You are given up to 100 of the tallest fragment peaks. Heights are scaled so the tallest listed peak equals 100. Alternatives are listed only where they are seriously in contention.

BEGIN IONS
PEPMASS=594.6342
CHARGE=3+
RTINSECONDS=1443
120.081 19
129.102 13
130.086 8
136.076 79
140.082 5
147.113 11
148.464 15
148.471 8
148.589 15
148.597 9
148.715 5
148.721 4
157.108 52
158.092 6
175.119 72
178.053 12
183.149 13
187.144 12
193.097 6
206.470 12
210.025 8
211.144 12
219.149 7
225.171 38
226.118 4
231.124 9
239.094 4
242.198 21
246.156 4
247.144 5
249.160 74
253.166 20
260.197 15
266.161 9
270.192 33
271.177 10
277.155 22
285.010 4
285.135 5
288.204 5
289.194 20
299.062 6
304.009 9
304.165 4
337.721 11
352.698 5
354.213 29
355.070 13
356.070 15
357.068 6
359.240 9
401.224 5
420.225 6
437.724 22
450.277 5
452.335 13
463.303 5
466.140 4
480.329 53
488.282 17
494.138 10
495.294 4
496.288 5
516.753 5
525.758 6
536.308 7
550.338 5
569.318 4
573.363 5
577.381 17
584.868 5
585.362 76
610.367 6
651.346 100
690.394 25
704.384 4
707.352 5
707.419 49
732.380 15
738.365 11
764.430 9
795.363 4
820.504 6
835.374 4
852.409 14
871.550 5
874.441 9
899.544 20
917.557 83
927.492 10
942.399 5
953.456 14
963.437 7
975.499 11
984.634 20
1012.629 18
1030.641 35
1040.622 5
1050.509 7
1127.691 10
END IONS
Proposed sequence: KHFVGYPTNSDFELK [high]
Mods: none
Formula: C83H120N20O24
Mass error: +1.3 ppm
Backbone bonds with an ion: 9 of 14
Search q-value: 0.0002
Precursor neutral mass: 1780.881 Da
Residues the ladder does not order: K1-H2, F3-G5, S10-D11, F12-E13
Assignments:
120.081  F immonium
129.102  y1-H2O+
130.086  y1-NH3+
136.076  Y immonium
147.113  y1+
260.197  y2+
266.161  b2+
304.165  internal FVG
516.753  y9-H2O++
525.758  y9++
536.308  y4+
569.318  b5+
704.384  a6+
732.380  b6+
738.365  y6+
835.374  y7-NH3+
852.409  y7+
953.456  y8+
1050.509  y9+
Likely also present: RLPLPPPQIR [z=2] - y1+ 175.119, b2+ 270.192, y2+ 288.204, b4+ 480.329, b5+ 577.381, y5+ 610.367, y6+ 707.419, y7+ 820.504, b8+ 899.544, y8+ 917.557, b9+ 1012.629, y9+ 1030.641

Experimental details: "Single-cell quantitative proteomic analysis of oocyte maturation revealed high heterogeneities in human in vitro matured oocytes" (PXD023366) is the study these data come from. Sampled organism(s): Homo sapiens. Sample details: material: oocyte (single cell); time: germinal vesicle stage; treatment: none (immature). The protein sample was treated with trypsin for digestion. Acquisition details: instrument Q Exactive HF, fragmentation HCD.